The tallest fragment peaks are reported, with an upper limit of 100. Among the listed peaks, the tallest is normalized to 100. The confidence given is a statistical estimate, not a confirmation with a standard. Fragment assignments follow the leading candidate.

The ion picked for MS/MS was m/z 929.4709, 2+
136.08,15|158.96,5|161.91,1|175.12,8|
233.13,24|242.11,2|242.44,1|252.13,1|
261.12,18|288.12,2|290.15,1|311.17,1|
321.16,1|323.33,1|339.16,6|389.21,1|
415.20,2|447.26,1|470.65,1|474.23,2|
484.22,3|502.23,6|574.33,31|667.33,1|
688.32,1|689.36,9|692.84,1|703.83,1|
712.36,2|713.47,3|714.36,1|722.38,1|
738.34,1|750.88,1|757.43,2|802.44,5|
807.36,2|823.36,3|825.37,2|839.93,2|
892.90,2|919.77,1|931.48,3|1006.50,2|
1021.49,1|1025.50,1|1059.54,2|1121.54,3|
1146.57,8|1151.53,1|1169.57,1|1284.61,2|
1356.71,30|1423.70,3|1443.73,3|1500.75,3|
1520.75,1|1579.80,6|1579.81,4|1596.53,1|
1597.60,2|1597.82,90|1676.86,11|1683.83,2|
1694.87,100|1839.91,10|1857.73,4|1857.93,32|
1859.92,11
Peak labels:
- y1, 175.12
- y2, 290.15
- y3, 389.21
- y5, 574.33
- y6, 689.36
- y7, 802.44
- y8, 931.48
- y9, 1059.54
- y10, 1146.57
- y12, 1356.71
- y13, 1443.73
- y13 2+, 722.38
- y14, 1500.75
- y14 2+, 750.88
- y15, 1597.82
- y16, 1694.87
- b2, 261.12
- b4, 415.20
- b5, 502.23
- b7, 712.36
- b11, 1169.57
- b12, 1284.61
- b16, 1683.83
- y15-H2O, 1579.81
- y16-H2O, 1676.86
- b5-H2O, 484.22
- a2, 233.13
- a5, 474.23
- precursor, 1857.93
- int PGS, 242.11
- int PPG, 252.13
- int PPGS, 339.16
- imm. Y, 136.08
Peptide call: YPPGSPISQELN[Deamidated]GKVDR
Confidence: very strong, 99%
Not ruled out: none
Precursor error: +0.2 ppm
Share of listed intensity explained: 84%
Backbone bonds with an ion: 14 of 16
Protein: Uncharacterized protein (NVIE_001500, A0A060HFG1)
Order taken from the database: P6-I7, G13-K14

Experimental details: The sample is from Nitrososphaera viennensis EN76. Experimental condition: strain: EN76; material: membrane fraction; medium: freshwater medium with ammonium chloride and pyruvate; setting: continuous bioreactor culture; extract: n-dodecyl-beta-D-maltoside solubilised membrane proteins, gel bands. Proteins were digested with trypsin. Instrument for these spectra: Q Exactive HF. Note that fragments of known charge are reported as if singly charged.